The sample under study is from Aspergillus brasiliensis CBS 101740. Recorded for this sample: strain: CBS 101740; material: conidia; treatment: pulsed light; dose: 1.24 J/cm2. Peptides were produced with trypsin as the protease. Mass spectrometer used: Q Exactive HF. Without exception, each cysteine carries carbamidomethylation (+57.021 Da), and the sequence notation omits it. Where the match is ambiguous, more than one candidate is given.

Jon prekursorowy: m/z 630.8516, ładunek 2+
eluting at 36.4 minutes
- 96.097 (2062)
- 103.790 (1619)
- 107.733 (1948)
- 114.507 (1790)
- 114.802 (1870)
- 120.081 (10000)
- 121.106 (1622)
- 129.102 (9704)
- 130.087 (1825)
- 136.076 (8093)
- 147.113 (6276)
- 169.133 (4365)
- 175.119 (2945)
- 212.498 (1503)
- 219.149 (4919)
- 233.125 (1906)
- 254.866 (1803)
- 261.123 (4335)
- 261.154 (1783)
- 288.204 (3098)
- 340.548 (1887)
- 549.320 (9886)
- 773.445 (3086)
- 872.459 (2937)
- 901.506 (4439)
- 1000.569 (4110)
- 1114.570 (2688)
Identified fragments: 129.10: y1-H2O, 130.09: y1-NH3, 136.08: imm(Y), 147.11: y1, 233.13: a2, 261.12: b2, 549.32: y9 2+, 773.45: y6, 872.46: b7, 901.51: y7, 1000.57: y8, 1114.57: b9
Matches:
  YPVQLRDLEK	confident
Elemental formula: C57H93N15O17 | Precursor mass error: +1.0 ppm | Bonds covered: 6 of 9 | Order taken from the database: L5-D7, L8-E9